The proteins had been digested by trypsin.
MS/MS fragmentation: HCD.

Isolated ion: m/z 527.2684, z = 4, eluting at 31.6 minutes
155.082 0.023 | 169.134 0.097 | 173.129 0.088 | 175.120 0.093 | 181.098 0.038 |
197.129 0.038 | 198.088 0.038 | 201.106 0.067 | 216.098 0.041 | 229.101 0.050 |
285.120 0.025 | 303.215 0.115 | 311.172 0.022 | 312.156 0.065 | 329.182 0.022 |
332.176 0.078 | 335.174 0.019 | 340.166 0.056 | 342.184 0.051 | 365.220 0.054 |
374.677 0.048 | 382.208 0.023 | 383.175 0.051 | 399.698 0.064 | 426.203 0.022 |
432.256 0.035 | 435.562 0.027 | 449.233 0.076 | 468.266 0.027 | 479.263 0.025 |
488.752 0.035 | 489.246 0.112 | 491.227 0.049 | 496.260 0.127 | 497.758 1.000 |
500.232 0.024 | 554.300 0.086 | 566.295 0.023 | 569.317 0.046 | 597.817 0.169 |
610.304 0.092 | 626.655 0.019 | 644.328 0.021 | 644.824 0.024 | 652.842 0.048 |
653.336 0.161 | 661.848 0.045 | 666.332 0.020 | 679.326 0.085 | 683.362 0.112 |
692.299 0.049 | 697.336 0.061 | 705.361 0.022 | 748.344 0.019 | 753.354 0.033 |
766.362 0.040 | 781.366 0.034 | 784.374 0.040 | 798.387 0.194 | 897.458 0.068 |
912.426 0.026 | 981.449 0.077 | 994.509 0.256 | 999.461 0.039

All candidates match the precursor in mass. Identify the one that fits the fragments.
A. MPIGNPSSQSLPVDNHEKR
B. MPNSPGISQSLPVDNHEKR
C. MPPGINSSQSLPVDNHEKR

C, MPPGINSSQSLPVDNHEKR. The matched b and y ions number 24 for A, 23 for B and 26 for C.

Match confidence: 0.98
Labelled peaks: [(155.082, "int(PG)"), (169.134, "int(PV-CO)"), (175.120, "y1"), (197.129, "int(PV)"), (198.088, "int(SQ-H2O)"), (201.106, "a2"), (216.098, "int(SQ)"), (229.101, "b2"), (303.215, "y2"), (311.172, "int(QSL-H2O)"), (312.156, "int(PVD)"), (329.182, "int(QSL)"), (332.176, "y8 3+"), (342.184, "y5 2+"), (365.220, "int(PPGI)"), (382.208, "int(PGIN)"), (383.175, "b4"), (399.698, "y6 2+"), (426.203, "int(PVDN)"), (432.256, "y3"), (449.233, "y7 2+"), (468.266, "a5"), (479.263, "int(PPGIN)"), (488.752, "y8-H2O 2+"), (489.246, "y8-NH3 2+"), (496.260, "b5"), (497.758, "y8 2+"), (554.300, "y9 2+"), (566.295, "int(PPGINS)"), (569.317, "y4"), (597.817, "y10 2+"), (610.304, "b6"), (626.655, "y17 3+"), (652.842, "y11-H2O 2+"), (653.336, "y11-NH3 2+"), (661.848, "y11 2+"), (666.332, "y5-NH3"), (679.326, "b7-H2O"), (683.362, "y5"), (692.299, "int(PVDNHE)"), (697.336, "b7"), (705.361, "y12 2+"), (766.362, "b8-H2O"), (781.366, "y6-NH3"), (784.374, "b8"), (798.387, "y6"), (897.458, "y7"), (912.426, "b9"), (981.449, "b10-H2O"), (994.509, "y8"), (999.461, "b10")]